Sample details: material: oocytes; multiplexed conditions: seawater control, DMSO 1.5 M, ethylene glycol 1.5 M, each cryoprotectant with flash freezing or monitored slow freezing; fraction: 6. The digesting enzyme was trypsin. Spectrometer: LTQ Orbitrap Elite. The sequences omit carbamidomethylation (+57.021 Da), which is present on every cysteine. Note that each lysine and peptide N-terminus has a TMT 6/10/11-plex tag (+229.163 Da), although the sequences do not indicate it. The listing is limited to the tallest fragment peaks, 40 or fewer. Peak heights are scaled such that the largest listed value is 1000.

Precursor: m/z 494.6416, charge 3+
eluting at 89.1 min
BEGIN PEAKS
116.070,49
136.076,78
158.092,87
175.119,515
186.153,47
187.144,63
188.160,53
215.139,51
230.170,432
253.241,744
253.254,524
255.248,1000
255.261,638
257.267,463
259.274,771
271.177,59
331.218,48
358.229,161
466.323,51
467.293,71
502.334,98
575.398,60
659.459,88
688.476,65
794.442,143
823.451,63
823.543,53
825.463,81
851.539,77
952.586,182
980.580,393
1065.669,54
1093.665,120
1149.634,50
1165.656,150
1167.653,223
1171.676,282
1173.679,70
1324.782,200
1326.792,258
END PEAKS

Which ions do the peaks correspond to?
  175.12 y(1) +R
  502.33 y(4) +ITL
  794.44 y(6) +YE
  331.22 b(1) +T
  688.48 b(2) +K
  851.54 b(3) +Y
  980.58 b(4) +E
  1093.67 b(5) +I
  158.09 y(1)-NH3
  271.18 y(2)-NH3
  823.54 a(3)
  952.59 a(4)
  1065.67 a(5)
  136.08 Y immonium
  230.17 tag ion

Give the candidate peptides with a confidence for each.
TKYEITLR - secure